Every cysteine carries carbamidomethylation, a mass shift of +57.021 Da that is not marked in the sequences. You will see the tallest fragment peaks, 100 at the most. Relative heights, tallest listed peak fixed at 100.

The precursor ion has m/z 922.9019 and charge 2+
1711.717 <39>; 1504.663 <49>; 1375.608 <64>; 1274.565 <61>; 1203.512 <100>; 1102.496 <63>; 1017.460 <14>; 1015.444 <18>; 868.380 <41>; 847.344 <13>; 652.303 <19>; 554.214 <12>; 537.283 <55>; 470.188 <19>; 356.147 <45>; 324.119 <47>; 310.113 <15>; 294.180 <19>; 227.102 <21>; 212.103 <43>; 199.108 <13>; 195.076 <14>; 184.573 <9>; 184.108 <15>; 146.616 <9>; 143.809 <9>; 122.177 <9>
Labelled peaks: 1203.512 [y10] | 1375.608 [y12] | 1102.496 [y9] | 1274.565 [y11] | 537.283 [y4] | 1504.663 [y13] | 324.119 [b3-NH3] | 356.147 [internal-PEE] | 212.103 [b2] | 868.380 [y7] | 227.102 [internal-PE] | 470.188 [b4] | 652.303 [y5] | 294.180 [y2] | 1015.444 [y8] | 184.108 [a2] | 195.076 [b2-NH3] | 199.108 [internal-PE-CO] | 554.214 [b5-NH3]
Possible identities:
1. NPEETATSFSEDGWFK | 99%
PTMs: none; Molecular formula: C82H113N19O30; Share of listed intensity explained: 86%; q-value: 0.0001; Source protein: Luciferin 4-monooxygenase-like (LOC113493425, A0A7E5VFZ4); Taxon: Trichoplusia ni; Order taken from the database: N1-P2, S10-E11, G13-W14, F15-K16

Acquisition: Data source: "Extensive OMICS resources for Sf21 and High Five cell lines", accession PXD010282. Species listed for the study: Spodoptera frugiperda and Trichoplusia ni. Cleavage enzyme: trypsin. Charge deconvolution was applied to those fragments whose charge was readable.